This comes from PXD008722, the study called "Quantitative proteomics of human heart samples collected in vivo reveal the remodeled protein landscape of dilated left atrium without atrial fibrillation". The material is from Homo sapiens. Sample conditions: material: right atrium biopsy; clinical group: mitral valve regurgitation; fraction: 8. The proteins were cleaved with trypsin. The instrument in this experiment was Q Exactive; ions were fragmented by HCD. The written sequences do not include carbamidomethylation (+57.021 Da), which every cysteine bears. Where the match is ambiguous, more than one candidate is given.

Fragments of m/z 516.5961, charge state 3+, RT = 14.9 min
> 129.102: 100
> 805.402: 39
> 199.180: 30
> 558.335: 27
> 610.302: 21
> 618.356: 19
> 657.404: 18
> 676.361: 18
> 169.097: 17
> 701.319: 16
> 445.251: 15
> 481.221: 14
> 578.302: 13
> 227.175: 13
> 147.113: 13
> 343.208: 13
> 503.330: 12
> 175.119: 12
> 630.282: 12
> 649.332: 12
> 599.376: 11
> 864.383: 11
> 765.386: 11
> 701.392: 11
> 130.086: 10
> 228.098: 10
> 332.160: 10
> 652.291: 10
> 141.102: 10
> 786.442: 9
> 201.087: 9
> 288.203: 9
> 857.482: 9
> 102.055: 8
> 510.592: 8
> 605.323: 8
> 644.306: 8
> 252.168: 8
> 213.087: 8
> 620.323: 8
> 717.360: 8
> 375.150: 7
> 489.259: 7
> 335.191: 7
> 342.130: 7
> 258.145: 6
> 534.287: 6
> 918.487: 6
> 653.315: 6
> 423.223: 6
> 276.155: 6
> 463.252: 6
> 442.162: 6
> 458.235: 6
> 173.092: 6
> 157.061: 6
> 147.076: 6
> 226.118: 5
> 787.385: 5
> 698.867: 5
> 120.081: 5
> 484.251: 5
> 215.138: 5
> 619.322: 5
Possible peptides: {"EAKPEDLM[Oxidation]DSKLR": "45%", "EAKPDELM[Oxidation]DSKLR": "40%"}
Fragment matches (first sequence): y1 = 175.12 | y2 = 288.20 | y4 = 503.33 | y4 2+ = 252.17 | y5 = 618.36 | y6 = 765.39 | y10 2+ = 610.30 | b2 = 201.09 | y6-CH4SO = 701.39 | y10-CH4SO 2+ = 578.30 | b6-H2O = 652.29 | a1 = 102.06 | a2 = 173.09 | prec-H2O 3+ = 510.59
Likely co-fragmented peptide: LLEAAAQSTK [z=2] - y1 = 147.11 | b2 = 227.18 | y3 = 335.19 | y4 = 463.25 | y5 = 534.29 | y6 = 605.32 | y7 = 676.36 | y8 = 805.40 | y9 = 918.49